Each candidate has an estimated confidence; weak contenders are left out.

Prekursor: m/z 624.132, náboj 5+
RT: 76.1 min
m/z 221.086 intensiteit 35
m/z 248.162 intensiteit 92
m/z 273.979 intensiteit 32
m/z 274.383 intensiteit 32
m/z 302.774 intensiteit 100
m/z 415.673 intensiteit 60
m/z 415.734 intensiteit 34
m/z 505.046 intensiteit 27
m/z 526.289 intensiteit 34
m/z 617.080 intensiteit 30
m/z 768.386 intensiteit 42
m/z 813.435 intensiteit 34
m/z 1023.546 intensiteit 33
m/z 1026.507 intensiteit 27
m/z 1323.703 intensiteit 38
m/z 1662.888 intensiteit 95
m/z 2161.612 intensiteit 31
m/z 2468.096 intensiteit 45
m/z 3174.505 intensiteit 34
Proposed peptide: QNPLVTDLALYDIVHTPGVAADLSHIDTK (0.60)
Ion assignments: y2 at 248.16 | internal PLVTD at 526.29 | b7 at 768.39 | y7 at 813.44 | y19^2+ at 1026.51 | y13 at 1323.70

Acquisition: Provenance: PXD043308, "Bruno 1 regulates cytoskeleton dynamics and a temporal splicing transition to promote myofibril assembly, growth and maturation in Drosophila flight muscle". Biological source: Drosophila melanogaster. The sample: material: flight muscle. Proteins were proteolysed with trypsin. Instrument used: Q Exactive HF. Fragmentation used: HCD.